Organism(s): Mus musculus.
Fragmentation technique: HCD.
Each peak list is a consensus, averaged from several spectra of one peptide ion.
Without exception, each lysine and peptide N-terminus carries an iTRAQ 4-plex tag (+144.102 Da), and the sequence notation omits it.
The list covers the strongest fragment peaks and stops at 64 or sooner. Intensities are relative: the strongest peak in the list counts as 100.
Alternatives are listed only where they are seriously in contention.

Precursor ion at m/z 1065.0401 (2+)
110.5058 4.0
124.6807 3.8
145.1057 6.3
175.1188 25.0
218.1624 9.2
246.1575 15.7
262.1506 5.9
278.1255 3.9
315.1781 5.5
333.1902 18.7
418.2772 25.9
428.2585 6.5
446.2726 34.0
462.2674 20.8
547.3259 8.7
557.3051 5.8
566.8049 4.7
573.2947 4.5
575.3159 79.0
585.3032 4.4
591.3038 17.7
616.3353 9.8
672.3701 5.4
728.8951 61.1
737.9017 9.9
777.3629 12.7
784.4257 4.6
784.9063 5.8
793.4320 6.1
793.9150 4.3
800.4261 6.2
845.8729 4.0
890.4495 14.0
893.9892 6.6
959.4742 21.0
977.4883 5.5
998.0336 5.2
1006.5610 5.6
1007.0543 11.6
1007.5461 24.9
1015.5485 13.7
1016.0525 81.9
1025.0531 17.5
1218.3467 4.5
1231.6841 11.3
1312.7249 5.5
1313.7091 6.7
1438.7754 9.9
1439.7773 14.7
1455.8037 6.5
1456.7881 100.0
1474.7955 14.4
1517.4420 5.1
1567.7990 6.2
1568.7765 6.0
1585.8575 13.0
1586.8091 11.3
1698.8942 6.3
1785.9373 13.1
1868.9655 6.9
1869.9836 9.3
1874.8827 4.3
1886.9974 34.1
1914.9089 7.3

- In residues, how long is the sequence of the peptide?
  Residue count: 16.

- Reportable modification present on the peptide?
  Yes. Mods: phosphorylation on S8.

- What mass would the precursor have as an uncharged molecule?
  2128.066 Da = 2 × (m/z − 1.00728).

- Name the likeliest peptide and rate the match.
  TSLEPQKS(ph)LGEESLSR
Assignment confidence: almost certain

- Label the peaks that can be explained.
  cleaved tag (145.1057), y1 (175.1188), a1 (218.1624), b1 (246.1575), y2 (262.1506), b2-18 (315.1781), b2 (333.1902), a3 (418.2772), b3-18 (428.2585), b3 (446.2726), y4 (462.2674), a4 (547.3259), b4-18 (557.3051), y5-18 (573.2947), b4 (575.3159), y5 (591.3038), y10-98(2+) (616.3353), b5 (672.3701), y12-98(2+) (728.8951), y7 (777.3629), b6 (800.4261), y8 (890.4495), y9-98 (959.4742), precursor-98(2+) (1016.0525), y10-98 (1231.6841), y12-98 (1456.7881), y14-98 (1698.8942), y15-98 (1785.9373)

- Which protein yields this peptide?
  1-phosphatidylinositol 4,5-bisphosphate phosphodiesterase beta-3 (Plcb3, P51432), residues 530 to 545.